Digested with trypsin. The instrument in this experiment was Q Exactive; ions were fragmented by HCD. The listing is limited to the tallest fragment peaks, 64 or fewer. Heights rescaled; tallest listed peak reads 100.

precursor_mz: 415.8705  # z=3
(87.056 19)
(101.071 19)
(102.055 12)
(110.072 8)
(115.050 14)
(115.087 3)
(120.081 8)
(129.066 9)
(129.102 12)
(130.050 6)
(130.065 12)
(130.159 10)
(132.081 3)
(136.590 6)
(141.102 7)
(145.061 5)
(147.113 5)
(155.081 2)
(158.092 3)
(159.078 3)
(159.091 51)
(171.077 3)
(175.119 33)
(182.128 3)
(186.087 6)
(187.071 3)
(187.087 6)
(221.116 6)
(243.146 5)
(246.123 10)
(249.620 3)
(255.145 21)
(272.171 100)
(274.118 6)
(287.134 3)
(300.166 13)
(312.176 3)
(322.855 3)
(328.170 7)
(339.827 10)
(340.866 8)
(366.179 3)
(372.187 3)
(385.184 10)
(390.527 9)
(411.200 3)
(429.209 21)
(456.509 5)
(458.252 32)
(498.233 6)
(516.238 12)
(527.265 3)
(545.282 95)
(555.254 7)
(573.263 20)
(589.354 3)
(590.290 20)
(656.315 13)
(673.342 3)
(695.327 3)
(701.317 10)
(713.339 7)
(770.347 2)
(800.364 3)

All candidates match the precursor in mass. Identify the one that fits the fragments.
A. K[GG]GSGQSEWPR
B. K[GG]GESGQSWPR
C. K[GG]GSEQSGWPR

K[GG]GESGQSWPR, listed as B. Matched ions (b and y): 5 for A, 12 for B and 6 for C.

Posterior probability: 99%
Labelled peaks: y2 272.171; y4 545.282; Imm-W 159.091; y1 175.119; y3 458.252; b3 429.209; y2-NH3 255.145; b5 573.263; Imm-Q 101.071; y5-NH3 656.315; b2 300.166; Imm-E 102.055; b4 516.238; int. SW-CO 246.123; b6 701.317; y5-H2O++ 328.170; y6-NH3 713.339; b5-H2O 555.254; y2++ 136.590; int. SW 274.118; b4-H2O 498.233; y3-NH3++ 221.116; int. GQ 186.087; int. SG 145.061; int. GE 187.071; y4-H2O 527.265; b4-H2O++ 249.620; y7-NH3 800.364; b3-H2O 411.200; int. GE-CO 159.078; y1-NH3 158.092; y5 673.342; b5++ 287.134; b7-H2O 770.347